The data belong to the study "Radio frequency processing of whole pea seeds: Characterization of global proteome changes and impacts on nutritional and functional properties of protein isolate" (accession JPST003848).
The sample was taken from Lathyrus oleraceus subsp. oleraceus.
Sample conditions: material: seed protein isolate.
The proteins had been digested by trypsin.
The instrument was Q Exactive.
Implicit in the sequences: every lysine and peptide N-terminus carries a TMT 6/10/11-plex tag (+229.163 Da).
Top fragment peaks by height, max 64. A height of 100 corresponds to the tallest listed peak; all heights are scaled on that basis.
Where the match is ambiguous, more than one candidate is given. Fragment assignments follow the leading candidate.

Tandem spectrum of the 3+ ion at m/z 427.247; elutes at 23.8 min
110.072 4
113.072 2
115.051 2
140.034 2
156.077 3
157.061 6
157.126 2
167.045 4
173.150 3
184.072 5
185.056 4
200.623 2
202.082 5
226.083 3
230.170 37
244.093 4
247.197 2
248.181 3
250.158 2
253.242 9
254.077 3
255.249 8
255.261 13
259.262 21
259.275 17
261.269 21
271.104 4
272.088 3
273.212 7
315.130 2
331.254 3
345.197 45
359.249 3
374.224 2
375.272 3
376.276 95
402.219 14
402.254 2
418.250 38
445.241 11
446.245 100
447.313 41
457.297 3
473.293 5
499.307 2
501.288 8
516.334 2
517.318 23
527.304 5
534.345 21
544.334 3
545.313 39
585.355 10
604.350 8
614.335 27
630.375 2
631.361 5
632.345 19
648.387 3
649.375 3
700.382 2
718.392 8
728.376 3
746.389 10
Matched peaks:
ion	m/z
internal SN-H2O	184.072
internal SN	202.082
tag ion	230.170
b(1)	345.197
y(1)-NH3	359.249
y(1)	376.276
a(2)	418.250
b(2)	446.245
y(2)	447.313
y(3)-H2O	516.334
a(3)	517.318
b(3)-H2O	527.304
y(3)	534.345
b(3)	545.313
a(4)	604.350
b(4)-H2O	614.335
y(4)-H2O	630.375
y(4)-NH3	631.361
b(4)	632.345
y(4)	648.387
y(5)-NH3	718.392
b(5)-H2O	728.376
b(5)	746.389
Likeliest peptide: DTVSNSAK
Posterior probability: 99%
Elemental formula: C48[13C]8H96N12[15N]2O19
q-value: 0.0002
Species: Pisum sativum